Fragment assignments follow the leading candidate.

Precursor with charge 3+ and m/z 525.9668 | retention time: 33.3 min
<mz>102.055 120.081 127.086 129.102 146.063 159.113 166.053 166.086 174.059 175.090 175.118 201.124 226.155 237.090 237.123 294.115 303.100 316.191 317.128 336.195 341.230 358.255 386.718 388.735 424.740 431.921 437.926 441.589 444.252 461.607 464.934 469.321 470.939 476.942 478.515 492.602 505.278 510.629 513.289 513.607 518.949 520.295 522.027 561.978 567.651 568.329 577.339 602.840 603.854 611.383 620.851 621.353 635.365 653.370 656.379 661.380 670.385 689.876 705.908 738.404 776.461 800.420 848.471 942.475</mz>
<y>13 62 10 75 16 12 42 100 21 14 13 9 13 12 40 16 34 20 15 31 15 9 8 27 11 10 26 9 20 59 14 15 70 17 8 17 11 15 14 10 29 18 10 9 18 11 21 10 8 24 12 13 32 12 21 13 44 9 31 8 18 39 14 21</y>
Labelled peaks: 102.055: imm(E), 120.081: imm(F), 127.086: b2-NH3++, 166.086: y1+, 237.123: y2+, 336.195: y3+, 341.230: b3+, 388.735: y7++, 444.252: y8-H2O++, 469.321: b4+, 513.289: b9++, 520.295: precursor-NH3+++, 568.329: b10-H2O++, 577.339: b10++, 611.383: internal PKKSVA, 620.851: b11++, 621.353: b11++ isotope, 653.370: b6-H2O+, 661.380: b12-H2O++, 670.385: b12++, 705.908: b13++, 776.461: y7+, 800.420: b7+
Candidate sequences: {"RLAKSDEPKKSVAF": "99%"}
Theoretical neutral mass: 1574.8780 Da | Error: +0.3 ppm | Explained intensity: 43% | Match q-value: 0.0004 | Protein: Histone H1.0 (H1-0, P07305) | Location: 94-107 | Taxon: Homo sapiens | Measured neutral mass: 1574.879 Da | Residues the ladder does not order: R1-A3, S5-E7, P8-K9

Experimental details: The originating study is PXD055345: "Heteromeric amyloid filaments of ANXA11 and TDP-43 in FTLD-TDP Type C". The sample was obtained from Homo sapiens. Experimental condition: material: prefrontal cortex, sarkosyl-insoluble filament extract; clinical group: FTLD-TDP type C; extract: sarkosyl-insoluble, chymotrypsin digest; fraction: 5. The protein sample was treated with chymotrypsin for digestion. Note that the data were acquired on Q Exactive Plus with HCD fragmentation.